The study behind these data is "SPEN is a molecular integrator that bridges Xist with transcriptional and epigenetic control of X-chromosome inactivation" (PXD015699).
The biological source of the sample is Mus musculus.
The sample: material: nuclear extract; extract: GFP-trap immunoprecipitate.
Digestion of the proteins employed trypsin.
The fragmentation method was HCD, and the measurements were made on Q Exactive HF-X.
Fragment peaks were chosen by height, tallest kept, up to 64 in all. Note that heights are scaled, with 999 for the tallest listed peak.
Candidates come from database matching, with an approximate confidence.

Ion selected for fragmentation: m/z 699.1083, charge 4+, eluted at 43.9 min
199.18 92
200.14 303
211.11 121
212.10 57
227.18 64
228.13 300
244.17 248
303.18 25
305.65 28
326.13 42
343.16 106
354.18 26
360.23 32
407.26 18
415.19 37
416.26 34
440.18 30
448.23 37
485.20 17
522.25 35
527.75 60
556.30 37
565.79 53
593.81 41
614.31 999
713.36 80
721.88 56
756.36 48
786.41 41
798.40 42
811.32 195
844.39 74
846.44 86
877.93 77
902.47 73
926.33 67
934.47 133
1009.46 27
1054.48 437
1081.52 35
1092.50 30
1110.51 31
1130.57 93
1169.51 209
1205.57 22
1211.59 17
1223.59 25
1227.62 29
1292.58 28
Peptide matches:
1) LDGSHQELETLKQQAGQEQEKLQR	0.90
Chemical formula: C116H193N37O43
Calculated mass: 2792.4053 Da
Error: -0.4 ppm
Bonds covered: 6 of 23
What each peak is:
211.11,b2-H2O
303.18,y2
416.26,y3
593.81,y10++
713.36,y12-NH3++
1009.46,b9
1092.50,b10-H2O
1110.51,b10
1205.57,b11-H2O
1223.59,b11